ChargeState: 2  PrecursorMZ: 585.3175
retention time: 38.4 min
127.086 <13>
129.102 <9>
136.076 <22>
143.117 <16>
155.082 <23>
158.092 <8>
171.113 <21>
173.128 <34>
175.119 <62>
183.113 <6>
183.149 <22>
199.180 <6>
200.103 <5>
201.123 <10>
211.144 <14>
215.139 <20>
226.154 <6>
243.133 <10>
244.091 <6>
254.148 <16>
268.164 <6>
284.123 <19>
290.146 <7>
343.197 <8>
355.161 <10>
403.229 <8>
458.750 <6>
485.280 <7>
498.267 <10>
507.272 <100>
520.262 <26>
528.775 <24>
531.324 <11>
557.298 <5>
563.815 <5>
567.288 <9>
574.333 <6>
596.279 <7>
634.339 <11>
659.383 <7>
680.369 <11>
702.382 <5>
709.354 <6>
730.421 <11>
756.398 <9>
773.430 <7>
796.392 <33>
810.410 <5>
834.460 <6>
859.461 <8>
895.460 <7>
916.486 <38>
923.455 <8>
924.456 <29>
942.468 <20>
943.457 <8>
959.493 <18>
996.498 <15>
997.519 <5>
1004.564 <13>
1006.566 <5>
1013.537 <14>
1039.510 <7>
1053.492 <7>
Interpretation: [Carbamyl]-LPGEAQKIDR [more likely than not, 75%]
Precursor neutral mass: 1168.620 Da
Peak annotations: 175.119 = y1, 290.146 = y2, 403.229 = y3, 531.324 = y4, 659.383 = y5, 730.421 = y6, 859.461 = y7, 916.486 = y8, 458.750 = y8++, 1013.537 = y9, 507.272 = y9++, 254.148 = b2, 158.092 = y1-NH3, 129.102 = a1, 226.154 = a2, 284.123 = internal PGE, 355.161 = internal PGEA

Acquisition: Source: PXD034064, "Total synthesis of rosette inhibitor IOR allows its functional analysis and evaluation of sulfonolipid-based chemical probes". Enzyme used for proteolysis: trypsin.